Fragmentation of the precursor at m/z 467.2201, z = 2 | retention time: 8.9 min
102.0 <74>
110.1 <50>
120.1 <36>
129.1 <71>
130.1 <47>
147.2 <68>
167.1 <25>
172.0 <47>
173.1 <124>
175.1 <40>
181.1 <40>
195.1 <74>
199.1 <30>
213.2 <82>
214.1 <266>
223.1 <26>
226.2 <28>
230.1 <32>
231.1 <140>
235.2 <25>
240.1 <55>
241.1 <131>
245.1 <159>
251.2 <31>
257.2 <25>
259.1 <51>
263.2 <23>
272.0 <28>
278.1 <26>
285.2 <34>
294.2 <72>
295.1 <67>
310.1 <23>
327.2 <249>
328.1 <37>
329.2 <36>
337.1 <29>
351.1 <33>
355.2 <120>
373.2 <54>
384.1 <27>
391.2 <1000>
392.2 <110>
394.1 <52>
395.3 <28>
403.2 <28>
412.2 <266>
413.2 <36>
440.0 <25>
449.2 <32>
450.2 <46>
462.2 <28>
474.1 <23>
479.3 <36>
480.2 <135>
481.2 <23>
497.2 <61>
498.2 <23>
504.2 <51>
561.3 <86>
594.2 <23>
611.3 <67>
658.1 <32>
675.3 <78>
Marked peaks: y1 +K at 147.2, y2 +M(ox) at 294.2, y3 +P at 391.2, y5 +GI at 561.3, b2 +EE at 259.1, y1-18 at 129.1, b2-18 at 241.1, b3-18 at 355.2, b4-18 at 412.2, a1 at 102.0, a2 at 231.1, y3 13C at 392.2
Sequence: EENGIPM(ox)K
How sure: confident
PTMs: oxidation on M7; Monoisotopic mass: 932.4273 Da; Mass error: -1.8 ppm; From protein: Inorganic pyrophosphatase 2, mitochondrial (PPA2, Q9H2U2); Neutral mass: 932.426 Da; Stretches of unproven order: G4-I5

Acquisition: Species listed for the study: Homo sapiens and Human coronavirus OC43. Enzyme: trypsin. Acquisition details: instrument Orbitrap Fusion Lumos, fragmentation HCD. Fragments were measured at unit resolution, so match them within 0.5 m/z.